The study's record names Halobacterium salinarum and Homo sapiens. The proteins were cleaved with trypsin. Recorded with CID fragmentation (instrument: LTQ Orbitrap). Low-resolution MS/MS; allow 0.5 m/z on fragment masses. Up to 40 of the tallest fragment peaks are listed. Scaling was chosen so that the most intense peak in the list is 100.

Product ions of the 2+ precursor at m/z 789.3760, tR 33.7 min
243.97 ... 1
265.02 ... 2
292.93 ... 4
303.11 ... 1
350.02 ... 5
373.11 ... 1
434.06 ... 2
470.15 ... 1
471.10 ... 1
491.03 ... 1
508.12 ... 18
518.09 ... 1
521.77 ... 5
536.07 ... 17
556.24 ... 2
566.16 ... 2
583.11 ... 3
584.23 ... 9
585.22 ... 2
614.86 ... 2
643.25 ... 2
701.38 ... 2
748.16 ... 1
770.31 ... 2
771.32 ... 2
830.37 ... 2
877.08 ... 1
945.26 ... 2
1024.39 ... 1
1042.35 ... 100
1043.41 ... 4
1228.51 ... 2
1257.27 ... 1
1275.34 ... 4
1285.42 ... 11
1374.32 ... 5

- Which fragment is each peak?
  292.93: b2, 350.02: b3, 508.12: a4, 521.77: y10^2+, 536.07: b4, 643.25: y12^2+, 701.38: y7, 1042.35: y10, 1043.41: y10 isotope, 1275.34: b11, 1285.42: y12, 1374.32: b12

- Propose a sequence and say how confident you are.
  YEGWPDEGELVVGK - 99%

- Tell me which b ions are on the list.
  b2, b3, b4, b11 and b12.